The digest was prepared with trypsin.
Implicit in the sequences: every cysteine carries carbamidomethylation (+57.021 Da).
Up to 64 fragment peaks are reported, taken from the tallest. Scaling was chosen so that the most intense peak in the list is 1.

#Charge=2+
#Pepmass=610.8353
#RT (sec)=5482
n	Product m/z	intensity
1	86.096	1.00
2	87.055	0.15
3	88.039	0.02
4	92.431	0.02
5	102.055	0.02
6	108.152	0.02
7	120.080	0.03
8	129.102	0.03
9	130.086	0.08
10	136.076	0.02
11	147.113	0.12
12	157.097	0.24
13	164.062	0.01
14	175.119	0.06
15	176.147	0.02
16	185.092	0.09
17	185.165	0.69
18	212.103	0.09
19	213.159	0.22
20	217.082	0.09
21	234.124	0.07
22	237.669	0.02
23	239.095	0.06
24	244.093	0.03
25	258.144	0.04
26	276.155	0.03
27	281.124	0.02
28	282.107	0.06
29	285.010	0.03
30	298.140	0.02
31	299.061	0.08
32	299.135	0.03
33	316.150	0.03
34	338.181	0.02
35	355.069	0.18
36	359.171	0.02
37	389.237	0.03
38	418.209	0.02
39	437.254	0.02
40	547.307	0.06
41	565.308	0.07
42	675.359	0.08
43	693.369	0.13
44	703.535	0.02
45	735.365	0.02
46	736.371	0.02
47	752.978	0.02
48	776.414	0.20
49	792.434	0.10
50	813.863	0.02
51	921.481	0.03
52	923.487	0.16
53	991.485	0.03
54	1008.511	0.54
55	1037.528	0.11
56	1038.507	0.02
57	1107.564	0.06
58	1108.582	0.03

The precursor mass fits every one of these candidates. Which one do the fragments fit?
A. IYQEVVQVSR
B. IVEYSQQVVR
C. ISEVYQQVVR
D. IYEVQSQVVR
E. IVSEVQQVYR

E = IVSEVQQVYR. Matched ions (b and y): 2 for A, 4 for B, 3 for C, 2 for D and 9 for E.

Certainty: near certain, 99%
Interpreted peaks:
mz,ion
86.096,L/I immonium
102.055,E immonium
136.076,Y immonium
175.119,y1
185.165,a2
213.159,b2
217.082,int(SE)
298.140,int(VSE-H2O)
316.150,int(VSE)
338.181,y2
437.254,y3
565.308,y4
693.369,y5
792.434,y6
921.481,y7
991.485,y8-NH3
1008.511,y8